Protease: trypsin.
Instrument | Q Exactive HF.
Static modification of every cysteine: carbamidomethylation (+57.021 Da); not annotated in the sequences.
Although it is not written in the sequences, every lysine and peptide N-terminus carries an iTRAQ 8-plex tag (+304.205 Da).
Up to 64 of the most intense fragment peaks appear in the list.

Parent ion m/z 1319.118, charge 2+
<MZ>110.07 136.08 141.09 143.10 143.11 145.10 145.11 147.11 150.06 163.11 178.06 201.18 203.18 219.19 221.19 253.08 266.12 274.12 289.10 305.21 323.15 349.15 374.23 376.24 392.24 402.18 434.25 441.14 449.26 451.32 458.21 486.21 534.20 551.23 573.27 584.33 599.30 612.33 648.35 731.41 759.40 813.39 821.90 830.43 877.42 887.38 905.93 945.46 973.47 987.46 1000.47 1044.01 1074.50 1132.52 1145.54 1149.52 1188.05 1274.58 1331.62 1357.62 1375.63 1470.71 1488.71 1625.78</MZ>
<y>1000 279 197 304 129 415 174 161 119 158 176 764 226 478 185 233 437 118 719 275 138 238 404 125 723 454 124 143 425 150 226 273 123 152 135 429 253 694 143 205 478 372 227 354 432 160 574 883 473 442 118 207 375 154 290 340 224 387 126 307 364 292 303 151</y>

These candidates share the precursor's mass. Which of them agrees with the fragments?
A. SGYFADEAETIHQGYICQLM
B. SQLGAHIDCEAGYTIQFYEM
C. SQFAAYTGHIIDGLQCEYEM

It is A, SGYFADEAETIHQGYICQLM.

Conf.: 99%
Interpreted peaks:
ion	m/z
immonium H	110.07
immonium Y	136.08
y1+	150.06
HQ internal	266.12
IC internal	274.12
CQ internal	289.10
HQG internal	323.15
QGY internal	349.15
b1+	392.24
ICQ internal	402.18
b2+	449.26
HQGY internal	486.21
y4-NH3+	534.20
y4+	551.23
a3+	584.33
b3+	612.33
a4+	731.41
b4+	759.40
b12++	813.39
b5+	830.43
b13++	877.42
b14++	905.93
b6+	945.46
b15++	987.46
b16++	1044.01
b7+	1074.50
b8+	1145.54
y9+	1149.52
b18++	1188.05
b9+	1274.58
b10-H2O+	1357.62
b10+	1375.63
b11-H2O+	1470.71
b11+	1488.71
b12+	1625.78